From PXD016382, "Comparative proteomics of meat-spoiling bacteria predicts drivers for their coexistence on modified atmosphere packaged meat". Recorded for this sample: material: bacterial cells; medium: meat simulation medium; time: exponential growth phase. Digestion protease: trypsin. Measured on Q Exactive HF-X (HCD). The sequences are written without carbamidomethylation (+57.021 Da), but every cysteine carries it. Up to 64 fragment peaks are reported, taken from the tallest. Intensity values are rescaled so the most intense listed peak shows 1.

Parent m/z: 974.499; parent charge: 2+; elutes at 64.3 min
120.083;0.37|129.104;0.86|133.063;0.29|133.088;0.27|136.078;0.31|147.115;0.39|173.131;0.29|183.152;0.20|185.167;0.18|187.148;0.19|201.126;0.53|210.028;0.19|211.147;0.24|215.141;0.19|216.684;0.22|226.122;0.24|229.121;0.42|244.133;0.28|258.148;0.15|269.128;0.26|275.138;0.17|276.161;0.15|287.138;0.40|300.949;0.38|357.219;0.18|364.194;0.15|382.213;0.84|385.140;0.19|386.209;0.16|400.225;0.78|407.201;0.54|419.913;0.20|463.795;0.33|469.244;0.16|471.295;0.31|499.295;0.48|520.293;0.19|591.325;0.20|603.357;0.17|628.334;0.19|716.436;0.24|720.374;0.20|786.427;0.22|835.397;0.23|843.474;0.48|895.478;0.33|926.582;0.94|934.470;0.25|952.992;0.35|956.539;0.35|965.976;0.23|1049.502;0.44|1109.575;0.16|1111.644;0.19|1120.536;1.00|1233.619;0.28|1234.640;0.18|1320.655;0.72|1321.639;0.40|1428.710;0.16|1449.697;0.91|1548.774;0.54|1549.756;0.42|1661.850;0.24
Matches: {"[+43.0058]-DKLVESIADVDEAIMEK": 0.90}
Modifications: carbamylation on the N-terminus | Molecular formula: C82H138N20O32S | Calculated mass: 1946.9507 Da | Cleavages seen: 16 of 16 | Protein match: Elongation factor G (fusA, A0A1D2JVD7) | Protein positions: 212-228 | Neutral mass: 1946.983 Da | Residues the ladder does not order: none
Identified fragments: {"147.115": "y1 +K", "276.161": "y2 +E", "407.201": "y3 +M", "520.293": "y4 +I", "591.325": "y5 +A", "720.374": "y6 +E", "835.397": "y7 +D", "934.470": "y8 +V", "1049.502": "y9 +D", "1120.536": "y10 +A", "1233.619": "y11 +I", "1320.655": "y12 +S", "1449.697": "y13 +E", "1548.774": "y14 +V", "1661.850": "y15 +L", "895.478": "y16++ +K", "287.138": "b2 +[+43.0058]-DK", "400.225": "b3 +L", "499.295": "b4 +V", "628.334": "b5 +E", "1428.710": "b13", "129.104": "y1-H2O", "258.148": "y2-H2O", "269.128": "b2-H2O", "382.213": "b3-H2O", "965.976": "parent-NH3++", "173.131": "SI-CO internal", "201.126": "SI internal", "229.121": "VE internal"}